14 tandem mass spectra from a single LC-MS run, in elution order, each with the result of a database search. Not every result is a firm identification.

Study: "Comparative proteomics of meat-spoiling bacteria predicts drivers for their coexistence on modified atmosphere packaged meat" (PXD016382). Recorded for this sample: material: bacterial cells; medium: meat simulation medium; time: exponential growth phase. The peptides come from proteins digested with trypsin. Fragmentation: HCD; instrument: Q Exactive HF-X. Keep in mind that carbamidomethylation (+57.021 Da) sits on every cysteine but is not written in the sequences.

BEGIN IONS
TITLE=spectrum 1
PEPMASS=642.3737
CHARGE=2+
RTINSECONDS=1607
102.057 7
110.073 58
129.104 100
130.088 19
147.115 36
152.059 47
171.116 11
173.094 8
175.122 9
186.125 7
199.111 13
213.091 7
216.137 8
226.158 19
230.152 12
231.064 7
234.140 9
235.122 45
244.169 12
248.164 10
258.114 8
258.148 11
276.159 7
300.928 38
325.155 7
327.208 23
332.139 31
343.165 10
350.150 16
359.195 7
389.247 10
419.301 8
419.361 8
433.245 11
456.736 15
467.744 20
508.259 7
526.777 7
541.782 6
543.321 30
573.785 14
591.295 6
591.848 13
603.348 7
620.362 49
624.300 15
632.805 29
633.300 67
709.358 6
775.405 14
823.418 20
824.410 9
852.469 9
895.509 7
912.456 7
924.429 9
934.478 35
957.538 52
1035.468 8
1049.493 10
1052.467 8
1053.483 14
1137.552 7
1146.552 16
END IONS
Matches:
- TPKPEKVDLEK | 95%
Bonds covered: 7 of 10
Peak assignments:
| m/z | ion |
|---|---|
| 147.115 | y1 |
| 276.159 | y2 |
| 389.247 | y3 |
| 603.348 | y5 |
| 957.538 | y8 |
| 543.321 | y9++ |
| 591.848 | y10++ |
| 199.111 | b2 |
| 327.208 | b3 |
| 895.509 | b8 |
| 129.104 | y1-H2O |
| 130.088 | y1-NH3 |
| 258.148 | y2-H2O |
| 171.116 | a2 |
| 102.057 | E immonium |
Further peaks fit a co-eluting peptide: HPDPQFEGQTK/2 at m/z 642.31, with b2 235.122, y2 248.164, b3 350.150, y4 433.245, y6 709.358, y8 934.478, y10 1146.552

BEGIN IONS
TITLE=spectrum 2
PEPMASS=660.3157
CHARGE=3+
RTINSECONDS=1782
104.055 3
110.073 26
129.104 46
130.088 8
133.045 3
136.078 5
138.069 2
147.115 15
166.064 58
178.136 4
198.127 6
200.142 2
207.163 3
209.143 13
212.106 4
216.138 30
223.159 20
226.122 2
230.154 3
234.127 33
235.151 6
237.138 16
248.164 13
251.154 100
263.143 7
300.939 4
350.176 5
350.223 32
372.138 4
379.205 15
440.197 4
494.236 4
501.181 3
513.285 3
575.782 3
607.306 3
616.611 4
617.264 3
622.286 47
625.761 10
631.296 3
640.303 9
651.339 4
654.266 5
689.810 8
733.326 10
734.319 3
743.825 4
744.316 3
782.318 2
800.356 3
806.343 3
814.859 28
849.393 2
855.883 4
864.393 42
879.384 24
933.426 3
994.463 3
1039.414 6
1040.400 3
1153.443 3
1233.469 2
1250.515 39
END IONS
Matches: unidentified

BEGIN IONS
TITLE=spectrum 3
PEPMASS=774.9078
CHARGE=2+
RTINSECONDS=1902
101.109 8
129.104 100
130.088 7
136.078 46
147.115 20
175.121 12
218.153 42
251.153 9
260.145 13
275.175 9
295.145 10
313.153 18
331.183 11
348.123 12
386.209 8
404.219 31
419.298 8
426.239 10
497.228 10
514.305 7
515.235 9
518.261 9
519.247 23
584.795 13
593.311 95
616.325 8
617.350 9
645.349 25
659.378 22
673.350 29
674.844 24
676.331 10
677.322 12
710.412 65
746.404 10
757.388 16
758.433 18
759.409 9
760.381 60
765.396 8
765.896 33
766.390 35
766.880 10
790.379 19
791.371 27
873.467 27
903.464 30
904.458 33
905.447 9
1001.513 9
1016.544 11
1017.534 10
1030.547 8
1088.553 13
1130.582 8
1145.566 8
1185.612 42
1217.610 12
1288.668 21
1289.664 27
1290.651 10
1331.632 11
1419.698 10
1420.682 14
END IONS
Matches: unidentified

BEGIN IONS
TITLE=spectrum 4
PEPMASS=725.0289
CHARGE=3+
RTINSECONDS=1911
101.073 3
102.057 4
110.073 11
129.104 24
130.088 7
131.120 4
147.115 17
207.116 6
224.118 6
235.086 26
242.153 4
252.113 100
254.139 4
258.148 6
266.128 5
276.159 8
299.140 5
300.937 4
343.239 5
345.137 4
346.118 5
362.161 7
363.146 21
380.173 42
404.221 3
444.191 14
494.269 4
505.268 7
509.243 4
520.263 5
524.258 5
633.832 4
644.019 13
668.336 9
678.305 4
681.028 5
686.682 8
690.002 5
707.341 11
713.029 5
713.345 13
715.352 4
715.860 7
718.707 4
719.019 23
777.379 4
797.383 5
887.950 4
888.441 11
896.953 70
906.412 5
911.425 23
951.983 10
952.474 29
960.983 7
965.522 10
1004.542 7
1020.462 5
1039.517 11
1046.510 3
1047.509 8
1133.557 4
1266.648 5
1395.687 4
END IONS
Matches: no reliable match

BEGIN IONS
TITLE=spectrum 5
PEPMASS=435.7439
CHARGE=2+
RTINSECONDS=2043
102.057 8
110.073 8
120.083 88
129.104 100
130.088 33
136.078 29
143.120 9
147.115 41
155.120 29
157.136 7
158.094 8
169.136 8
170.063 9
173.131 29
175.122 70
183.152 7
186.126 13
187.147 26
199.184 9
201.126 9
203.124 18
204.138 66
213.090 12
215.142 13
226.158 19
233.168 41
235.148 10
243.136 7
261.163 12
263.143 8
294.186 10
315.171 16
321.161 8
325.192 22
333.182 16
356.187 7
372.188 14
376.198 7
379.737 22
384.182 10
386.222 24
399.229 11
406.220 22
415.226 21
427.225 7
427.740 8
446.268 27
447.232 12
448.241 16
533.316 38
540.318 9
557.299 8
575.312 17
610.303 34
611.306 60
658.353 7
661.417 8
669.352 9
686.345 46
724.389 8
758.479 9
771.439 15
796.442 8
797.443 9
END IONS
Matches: no reliable match

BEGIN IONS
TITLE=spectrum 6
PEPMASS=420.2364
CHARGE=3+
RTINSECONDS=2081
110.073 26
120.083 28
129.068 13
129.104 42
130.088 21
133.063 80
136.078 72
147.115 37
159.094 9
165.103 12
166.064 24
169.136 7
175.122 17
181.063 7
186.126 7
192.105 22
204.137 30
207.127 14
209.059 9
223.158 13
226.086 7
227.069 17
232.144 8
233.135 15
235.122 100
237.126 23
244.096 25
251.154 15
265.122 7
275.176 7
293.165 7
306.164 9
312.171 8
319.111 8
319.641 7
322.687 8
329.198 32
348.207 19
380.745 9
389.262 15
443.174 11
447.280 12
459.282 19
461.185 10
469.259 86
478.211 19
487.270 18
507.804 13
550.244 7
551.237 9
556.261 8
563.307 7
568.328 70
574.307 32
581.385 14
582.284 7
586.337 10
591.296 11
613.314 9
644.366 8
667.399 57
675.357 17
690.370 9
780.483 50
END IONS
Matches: unassigned

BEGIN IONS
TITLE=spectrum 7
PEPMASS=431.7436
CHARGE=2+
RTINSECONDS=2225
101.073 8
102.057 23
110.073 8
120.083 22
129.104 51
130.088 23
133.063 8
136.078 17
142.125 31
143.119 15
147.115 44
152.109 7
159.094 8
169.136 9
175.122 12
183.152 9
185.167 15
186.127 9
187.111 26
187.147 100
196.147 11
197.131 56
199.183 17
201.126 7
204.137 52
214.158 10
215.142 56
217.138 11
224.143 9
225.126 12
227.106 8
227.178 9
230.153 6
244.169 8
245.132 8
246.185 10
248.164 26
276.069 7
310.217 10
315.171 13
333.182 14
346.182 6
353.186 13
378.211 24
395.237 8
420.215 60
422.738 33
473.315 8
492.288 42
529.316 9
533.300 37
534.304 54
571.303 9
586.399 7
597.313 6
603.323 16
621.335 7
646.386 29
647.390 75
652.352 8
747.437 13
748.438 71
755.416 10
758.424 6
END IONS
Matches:
- QLEPFTK | 65%
Peak assignments:
| m/z | ion |
|---|---|
| 147.115 | y1 |
| 248.164 | y2 |
| 492.288 | y4 |
| 621.335 | y5 |
| 130.088 | y1-NH3 |
| 230.153 | y2-H2O |
| 603.323 | y5-H2O |
| 224.143 | b2-H2O |
| 225.126 | b2-NH3 |
| 353.186 | b3-H2O |
| 597.313 | b5-H2O |
| 101.073 | a1 |
| 214.158 | a2 |
| 422.738 | p-H2O++ |
| 120.083 | F immonium |

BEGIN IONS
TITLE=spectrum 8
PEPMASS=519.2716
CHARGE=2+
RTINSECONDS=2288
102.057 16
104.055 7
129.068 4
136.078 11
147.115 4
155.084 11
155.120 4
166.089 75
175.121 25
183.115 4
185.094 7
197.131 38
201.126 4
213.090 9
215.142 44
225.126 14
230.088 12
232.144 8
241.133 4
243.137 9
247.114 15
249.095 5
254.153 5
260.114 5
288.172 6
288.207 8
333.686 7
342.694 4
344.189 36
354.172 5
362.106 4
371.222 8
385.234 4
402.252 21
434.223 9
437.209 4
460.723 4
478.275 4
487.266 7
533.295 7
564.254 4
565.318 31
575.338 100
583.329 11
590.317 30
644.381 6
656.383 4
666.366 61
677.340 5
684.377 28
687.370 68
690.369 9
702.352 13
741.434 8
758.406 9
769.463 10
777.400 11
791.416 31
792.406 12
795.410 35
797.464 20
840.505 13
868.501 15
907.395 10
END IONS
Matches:
- ELETYNLR | 90%
Bonds covered: 6 of 7
Peak assignments:
| m/z | ion |
|---|---|
| 175.121 | y1 |
| 288.207 | y2 |
| 402.252 | y3 |
| 565.318 | y4 |
| 666.366 | y5 |
| 333.686 | y5++ |
| 795.410 | y6 |
| 243.137 | b2 |
| 777.400 | y6-H2O |
| 225.126 | b2-H2O |
| 354.172 | b3-H2O |
| 102.057 | a1 |
| 215.142 | a2 |
| 344.189 | a3 |
| 136.078 | Y immonium |
Further peaks fit a co-eluting peptide: TRPVETLAPGVMQR/3 at m/z 518.96, with y3 434.223, y4 533.295, b5 583.329, y5 590.317, b6 684.377, y6 687.370, y7 758.406, b7 797.464, b8 868.501

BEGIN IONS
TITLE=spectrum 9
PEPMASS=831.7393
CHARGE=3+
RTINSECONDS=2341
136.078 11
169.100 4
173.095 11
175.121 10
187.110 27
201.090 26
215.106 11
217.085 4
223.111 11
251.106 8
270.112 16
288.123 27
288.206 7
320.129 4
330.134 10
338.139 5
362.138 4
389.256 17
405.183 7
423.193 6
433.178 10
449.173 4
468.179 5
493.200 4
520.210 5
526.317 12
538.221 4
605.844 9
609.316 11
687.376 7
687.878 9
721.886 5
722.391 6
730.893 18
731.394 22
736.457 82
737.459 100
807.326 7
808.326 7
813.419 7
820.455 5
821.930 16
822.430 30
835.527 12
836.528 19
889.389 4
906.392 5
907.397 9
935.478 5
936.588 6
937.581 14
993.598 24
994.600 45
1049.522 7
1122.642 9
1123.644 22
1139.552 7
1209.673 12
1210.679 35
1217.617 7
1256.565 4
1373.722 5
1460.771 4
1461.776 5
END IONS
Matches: no peptide assigned

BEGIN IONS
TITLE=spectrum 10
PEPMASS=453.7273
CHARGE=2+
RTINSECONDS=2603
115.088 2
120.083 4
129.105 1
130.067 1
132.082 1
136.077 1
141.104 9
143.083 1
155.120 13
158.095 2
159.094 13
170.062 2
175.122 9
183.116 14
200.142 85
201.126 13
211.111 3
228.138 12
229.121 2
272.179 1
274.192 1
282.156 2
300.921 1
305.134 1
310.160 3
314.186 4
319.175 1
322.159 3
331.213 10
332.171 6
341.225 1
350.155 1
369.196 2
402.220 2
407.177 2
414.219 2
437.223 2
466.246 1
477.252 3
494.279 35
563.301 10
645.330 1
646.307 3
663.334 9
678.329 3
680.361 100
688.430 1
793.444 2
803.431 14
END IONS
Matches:
- DIDPFGSR | 90%
Bonds covered: 5 of 7
Protein: Lysine--tRNA ligase (lysS, A0A5F0MW90)
Position in protein: 29-36
Peak assignments:
| m/z | ion |
|---|---|
| 175.122 | y1 |
| 319.175 | y3 |
| 466.246 | y4 |
| 563.301 | y5 |
| 282.156 | y5++ |
| 678.329 | y6 |
| 229.121 | b2 |
| 158.095 | y1-NH3 |
| 211.111 | b2-H2O |
| 201.126 | a2 |
| 120.083 | F immonium |
Further peaks fit a co-eluting peptide: NIWYGVR/2 at m/z 454.25, with b2 228.138, y2 274.192, y3 331.213, b3 414.219, y4 494.279, y5 680.361, y6 793.444

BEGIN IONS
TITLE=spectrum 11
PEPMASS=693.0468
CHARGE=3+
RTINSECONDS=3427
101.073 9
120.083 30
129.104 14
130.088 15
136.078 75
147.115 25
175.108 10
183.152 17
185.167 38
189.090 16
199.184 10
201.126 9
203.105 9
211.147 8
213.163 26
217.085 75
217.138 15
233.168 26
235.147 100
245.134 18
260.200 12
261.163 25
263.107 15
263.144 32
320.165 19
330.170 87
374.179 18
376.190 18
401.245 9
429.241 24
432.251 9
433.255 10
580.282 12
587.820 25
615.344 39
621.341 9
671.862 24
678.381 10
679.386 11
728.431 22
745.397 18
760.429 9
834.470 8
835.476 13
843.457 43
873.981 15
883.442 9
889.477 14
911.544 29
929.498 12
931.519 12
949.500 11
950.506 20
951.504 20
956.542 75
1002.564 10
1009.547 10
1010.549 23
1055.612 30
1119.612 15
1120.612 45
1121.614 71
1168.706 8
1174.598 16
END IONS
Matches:
- FDIIVFPAPDAPDKQYIK | 90%
Bonds covered: 7 of 17
Protein: Signal peptidase I (lepB, A0A2R8A0B8)
Position in protein: 94-111
Peak assignments:
| m/z | ion |
|---|---|
| 147.115 | y1 |
| 260.200 | y2 |
| 587.820 | y10++ |
| 671.862 | y12++ |
| 745.397 | y13++ |
| 263.107 | b2 |
| 376.190 | b3 |
| 129.104 | y1-H2O |
| 130.088 | y1-NH3 |
| 101.073 | Q immonium |
| 120.083 | F immonium |
| 136.078 | Y immonium |
Further peaks fit a co-eluting peptide: SEIVLDLPEIEK/2 at m/z 692.89, with b2 217.085, b3 330.170, b4 429.241, y5 615.344, y6 728.431, y7 843.457, y8 956.542, y9 1055.612

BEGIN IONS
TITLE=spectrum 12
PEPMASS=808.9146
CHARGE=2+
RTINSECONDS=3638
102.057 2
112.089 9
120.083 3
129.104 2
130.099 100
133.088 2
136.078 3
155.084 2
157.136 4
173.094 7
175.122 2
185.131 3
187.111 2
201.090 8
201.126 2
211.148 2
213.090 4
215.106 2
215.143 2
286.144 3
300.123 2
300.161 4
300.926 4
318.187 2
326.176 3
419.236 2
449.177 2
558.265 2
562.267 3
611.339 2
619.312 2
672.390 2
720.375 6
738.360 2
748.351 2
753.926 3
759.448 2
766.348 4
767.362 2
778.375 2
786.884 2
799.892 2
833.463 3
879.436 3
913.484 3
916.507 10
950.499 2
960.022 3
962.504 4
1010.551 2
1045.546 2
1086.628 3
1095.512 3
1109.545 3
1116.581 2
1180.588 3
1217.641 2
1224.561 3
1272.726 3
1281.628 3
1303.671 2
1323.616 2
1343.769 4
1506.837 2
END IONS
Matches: no peptide assigned

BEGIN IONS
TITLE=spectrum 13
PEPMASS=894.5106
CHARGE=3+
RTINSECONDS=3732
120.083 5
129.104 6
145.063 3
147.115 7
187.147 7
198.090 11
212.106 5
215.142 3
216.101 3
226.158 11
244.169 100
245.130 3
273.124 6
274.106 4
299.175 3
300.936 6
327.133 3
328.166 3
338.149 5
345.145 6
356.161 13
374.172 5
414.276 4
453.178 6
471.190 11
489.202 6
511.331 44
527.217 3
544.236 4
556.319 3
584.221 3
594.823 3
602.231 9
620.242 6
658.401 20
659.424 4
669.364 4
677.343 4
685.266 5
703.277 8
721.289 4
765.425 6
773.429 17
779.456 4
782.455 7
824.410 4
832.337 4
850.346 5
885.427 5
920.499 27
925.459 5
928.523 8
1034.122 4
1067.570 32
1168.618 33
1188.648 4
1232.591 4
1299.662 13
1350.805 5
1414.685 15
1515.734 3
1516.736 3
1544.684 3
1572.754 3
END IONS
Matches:
- TLDGEVGILPQHAPIIVPLSIDEVR | 30%
Peak assignments:
| m/z | ion |
|---|---|
| 928.523 | y8 |
| 1350.805 | y12 |
| 1034.122 | y19++ |
| 215.142 | b2 |
| 187.147 | a2 |

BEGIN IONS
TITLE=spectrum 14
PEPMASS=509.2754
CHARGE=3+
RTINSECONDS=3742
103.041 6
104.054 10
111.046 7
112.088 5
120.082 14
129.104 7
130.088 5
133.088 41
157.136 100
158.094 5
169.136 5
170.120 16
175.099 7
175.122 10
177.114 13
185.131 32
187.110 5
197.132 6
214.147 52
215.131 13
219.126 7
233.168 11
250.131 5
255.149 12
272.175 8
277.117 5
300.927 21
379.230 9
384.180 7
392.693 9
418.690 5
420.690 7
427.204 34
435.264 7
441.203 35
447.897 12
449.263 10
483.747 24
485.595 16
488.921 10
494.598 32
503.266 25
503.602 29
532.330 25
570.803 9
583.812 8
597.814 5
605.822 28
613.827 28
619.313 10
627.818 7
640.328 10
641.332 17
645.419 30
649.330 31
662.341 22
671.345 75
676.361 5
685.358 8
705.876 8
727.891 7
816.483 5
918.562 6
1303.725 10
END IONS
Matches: no confident match